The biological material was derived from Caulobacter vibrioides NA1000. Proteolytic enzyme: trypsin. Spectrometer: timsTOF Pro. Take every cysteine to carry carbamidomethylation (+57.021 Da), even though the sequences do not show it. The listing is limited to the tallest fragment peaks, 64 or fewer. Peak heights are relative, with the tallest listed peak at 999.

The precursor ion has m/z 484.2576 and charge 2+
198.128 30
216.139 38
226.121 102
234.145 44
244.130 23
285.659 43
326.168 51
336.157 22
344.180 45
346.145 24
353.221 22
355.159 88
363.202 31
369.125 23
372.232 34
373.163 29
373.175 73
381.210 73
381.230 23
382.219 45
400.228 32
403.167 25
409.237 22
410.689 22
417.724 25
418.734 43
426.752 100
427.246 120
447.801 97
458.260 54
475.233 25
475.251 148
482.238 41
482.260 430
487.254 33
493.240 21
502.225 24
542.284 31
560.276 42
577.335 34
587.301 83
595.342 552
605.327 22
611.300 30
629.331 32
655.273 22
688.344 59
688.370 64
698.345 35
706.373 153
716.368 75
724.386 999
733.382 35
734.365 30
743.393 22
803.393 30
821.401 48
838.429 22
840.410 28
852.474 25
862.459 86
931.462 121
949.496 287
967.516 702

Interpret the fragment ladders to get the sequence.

With a charge of 2+, the precursor at m/z 484.2576 amounts to 966.501 Da as a neutral molecule.

y ladder (C-terminus first), start = water + proton (19.018):
y2 234.145: +215.127 = a gap consistent with K + S
y3 381.210: +147.065 = F
y4 482.260: +101.050 = T
y5 595.342: +113.082 = L/I
y6 724.386: +129.044 = E
y7 852.474: +128.088 = K
The whole peptide (MH+) lies 115.03 above the last y ion, matching D

Start at 1.007 (a proton) and follow the b series from the N-terminus:
b2 244.130: +243.123 = a gap consistent with D + K, or R + S
b3 373.175: +129.045 = E
b5 587.301: +214.126 = a gap consistent with L/I + T
b6 734.365: +147.064 = F
b7 821.401: +87.036 = S
Final b -> MH+ less water: 128.10 = K

Matched to DKEITFSK, 966.502 Da calc. Telling L from I takes more than these masses.

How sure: 99%
Annotated peaks: y6 724.386, y5 595.342, y4 482.260, y6-H2O 706.373, parent-H2O^2+ 475.251, b2-H2O 226.121, y7^2+ 426.752, b3-H2O 355.159, b5 587.301, b6-H2O 716.368, y3 381.210, b3 373.175, int EIT-H2O 326.168, b7 821.401, int EIT 344.180, y2 234.145, y5-H2O 577.335, y3-H2O 363.202, b7-H2O 803.393, b6 734.365, y7 852.474, b2 244.130, int TFS 336.157